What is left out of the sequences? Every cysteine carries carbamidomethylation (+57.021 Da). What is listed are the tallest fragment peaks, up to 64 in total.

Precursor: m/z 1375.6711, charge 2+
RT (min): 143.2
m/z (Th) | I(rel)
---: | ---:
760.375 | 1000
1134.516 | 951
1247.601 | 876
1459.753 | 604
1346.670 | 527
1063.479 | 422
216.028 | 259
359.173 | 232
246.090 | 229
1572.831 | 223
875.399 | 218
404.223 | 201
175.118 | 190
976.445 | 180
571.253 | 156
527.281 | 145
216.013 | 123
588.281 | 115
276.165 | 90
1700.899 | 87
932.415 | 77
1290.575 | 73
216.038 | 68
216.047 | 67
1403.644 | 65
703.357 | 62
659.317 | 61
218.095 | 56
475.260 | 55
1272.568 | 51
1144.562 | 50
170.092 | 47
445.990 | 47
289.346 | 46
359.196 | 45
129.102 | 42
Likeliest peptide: NMITGAAQM(+15.99)DGAILVIASTDGPMAQTR as its M+1 isotope
Confidence: 0.99
Modifications: oxidation on M9; Backbone bonds with an ion: 19 of 26; Measured neutral mass: 2749.328 Da (M+1 peak)
Fragment assignments: 175.118 (y1); 218.095 (a2); 246.090 (b2); 276.165 (y2); 359.173 (b3); 404.223 (y3); 475.260 (y4); 571.253 (b6-NH3); 588.281 (b6); 659.317 (b7); 703.357 (y6); 760.375 (y7); 875.399 (y8); 976.445 (y9); 1063.479 (y10); 1134.516 (y11); 1247.601 (y12); 1272.568 (b13-H2O); 1290.575 (b13); 1346.670 (y13); 1459.753 (y14); 1572.831 (y15); 1700.899 (y17)

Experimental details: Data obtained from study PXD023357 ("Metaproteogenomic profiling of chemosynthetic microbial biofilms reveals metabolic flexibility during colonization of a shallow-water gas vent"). Sample conditions: organism: microbial mat metagenome (Epsilon- and Gammaproteobacteria); material: filamentous microbial biofilm; setting: shallow-water marine gas vent, about 3 m depth; extract: total protein, Laemmli buffer and urea, in-gel trypsin digest; method: label-free nanoLC-MS/MS, C18, Q Exactive HF, data-dependent acquisition. Proteolysis was carried out with trypsin.